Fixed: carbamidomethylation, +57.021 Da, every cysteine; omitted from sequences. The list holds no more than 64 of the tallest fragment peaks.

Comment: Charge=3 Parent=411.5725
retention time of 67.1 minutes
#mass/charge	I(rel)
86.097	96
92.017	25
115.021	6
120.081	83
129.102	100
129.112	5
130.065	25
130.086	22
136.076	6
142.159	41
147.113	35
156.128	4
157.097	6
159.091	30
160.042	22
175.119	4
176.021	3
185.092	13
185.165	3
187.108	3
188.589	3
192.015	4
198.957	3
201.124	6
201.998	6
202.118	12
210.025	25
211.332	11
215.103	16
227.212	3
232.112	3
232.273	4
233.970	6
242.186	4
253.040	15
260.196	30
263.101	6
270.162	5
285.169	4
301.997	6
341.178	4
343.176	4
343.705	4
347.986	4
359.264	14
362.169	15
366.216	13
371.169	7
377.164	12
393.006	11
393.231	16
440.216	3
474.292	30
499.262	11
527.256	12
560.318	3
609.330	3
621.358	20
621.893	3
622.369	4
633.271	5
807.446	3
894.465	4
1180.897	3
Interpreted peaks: 147.113 y1 +K; 260.196 y2 +L; 359.264 y3 +V; 474.292 y4 +D; 621.358 y5 +F; 807.446 y6 +W; 894.465 y7 +S; 560.318 y9^2+ +KP; 242.186 b2 +IK; 129.102 y1-H2O; 130.086 y1-NH3; 157.097 internal PS-CO; 185.092 internal PS; 187.108 internal DV-CO; 215.103 internal DV; 263.101 internal FD; 362.169 internal FDV; 371.169 internal PSW; 499.262 internal KPSW; 86.097 imm(L/I); 120.081 imm(F); 159.091 imm(W)
Potential peptides:
- IKPSWFDVLK	99%
PTMs: none | Molecular formula: C61H93N13O14 | Calculated mass: 1231.6965 Da | Precursor error: -0.7 ppm | Share of listed intensity explained: 60% | Bond coverage: 9 of 9 | Order not fixed by the main ion series: none

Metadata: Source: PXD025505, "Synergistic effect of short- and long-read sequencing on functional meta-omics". The study compares short-read, long-read and hybrid metagenomic assemblies for gene and protein prediction. For one human fecal sample from a healthy volunteer, metatranscriptomic and metaproteomic data were used to check the metagenome-based protein predictions. The single metaproteomic run is searched against the predicted protein databases. Experimental condition: organism: human gut metagenome; material: feces; clinical group: healthy; extract: protein fraction from sequential DNA/RNA/protein extraction, in-gel tryptic digest. The proteins underwent trypsin digestion. MS used: Q Exactive HF.